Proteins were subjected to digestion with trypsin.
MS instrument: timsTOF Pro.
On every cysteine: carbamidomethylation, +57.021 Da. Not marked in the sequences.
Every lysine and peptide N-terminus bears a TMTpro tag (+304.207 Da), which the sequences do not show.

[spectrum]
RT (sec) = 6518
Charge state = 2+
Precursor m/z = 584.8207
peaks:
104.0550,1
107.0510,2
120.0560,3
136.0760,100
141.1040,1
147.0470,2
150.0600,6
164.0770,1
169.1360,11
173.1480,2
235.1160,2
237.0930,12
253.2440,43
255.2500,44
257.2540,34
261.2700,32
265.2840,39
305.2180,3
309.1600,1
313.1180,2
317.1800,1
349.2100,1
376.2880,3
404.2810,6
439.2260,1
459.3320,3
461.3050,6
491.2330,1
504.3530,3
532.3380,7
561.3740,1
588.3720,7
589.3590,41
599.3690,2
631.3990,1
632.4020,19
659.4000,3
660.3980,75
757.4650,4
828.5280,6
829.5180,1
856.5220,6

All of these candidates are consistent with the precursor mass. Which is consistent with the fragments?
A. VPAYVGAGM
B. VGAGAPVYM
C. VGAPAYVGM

B, i.e. VGAGAPVYM. Matched b and y ions per candidate: 2 for A, 9 for B and 4 for C.

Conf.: secure, 99%
Fragment matches:
m/z 104.0550: immonium M
m/z 136.0760: immonium Y
m/z 150.0600: y1
m/z 313.1180: y2
m/z 376.2880: a1
m/z 404.2810: b1
m/z 461.3050: b2
m/z 491.2330: y4-H2O
m/z 504.3530: a3
m/z 532.3380: b3
m/z 589.3590: b4
m/z 632.4020: a5
m/z 660.3980: b5
m/z 757.4650: b6
m/z 828.5280: a7
m/z 856.5220: b7